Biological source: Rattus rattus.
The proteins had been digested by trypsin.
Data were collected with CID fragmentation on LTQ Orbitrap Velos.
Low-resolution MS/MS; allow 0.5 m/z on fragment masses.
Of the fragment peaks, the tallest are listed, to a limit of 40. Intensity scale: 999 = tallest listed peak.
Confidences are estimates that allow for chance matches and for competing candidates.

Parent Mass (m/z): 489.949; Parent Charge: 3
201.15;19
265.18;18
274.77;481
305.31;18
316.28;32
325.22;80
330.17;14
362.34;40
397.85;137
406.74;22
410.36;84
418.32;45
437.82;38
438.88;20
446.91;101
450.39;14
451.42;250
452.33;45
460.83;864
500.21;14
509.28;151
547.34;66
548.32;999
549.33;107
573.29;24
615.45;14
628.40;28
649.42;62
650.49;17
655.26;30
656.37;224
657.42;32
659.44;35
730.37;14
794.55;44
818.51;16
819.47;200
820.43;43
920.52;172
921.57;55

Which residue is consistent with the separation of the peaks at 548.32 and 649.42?
Delta = 101.10; match: threonine (T) (residue mass 101.05).

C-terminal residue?
Lysine (K)

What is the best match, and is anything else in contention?
[+304.2054]-GFFYTPK[+304.2054] 99%

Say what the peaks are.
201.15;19 n/a
265.18;18 n/a
274.77;481 y2 2+
305.31;18 n/a
316.28;32 n/a
325.22;80 y3 2+
330.17;14 n/a
362.34;40 b1
397.85;137 y4-H2O 2+
406.74;22 y4 2+
410.36;84 b4 2+
418.32;45 n/a
437.82;38 n/a
438.88;20 n/a
446.91;101 n/a
450.39;14 n/a
451.42;250 y1
452.33;45 y1 M+1
460.83;864 b5 2+
500.21;14 n/a
509.28;151 b2
547.34;66 n/a
548.32;999 y2
549.33;107 y2 M+1
573.29;24 n/a
615.45;14 n/a
628.40;28 a3
649.42;62 y3
650.49;17 y3 M+1
655.26;30 n/a
656.37;224 b3
657.42;32 b3 M+1
659.44;35 n/a
730.37;14 n/a
794.55;44 y4-H2O
818.51;16 n/a
819.47;200 b4
820.43;43 b4 M+1
920.52;172 b5
921.57;55 b5 M+1

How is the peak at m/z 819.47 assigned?
The identity of the m/z 819.47 peak is b4: the first 4 residues (GFFY), charge 1+.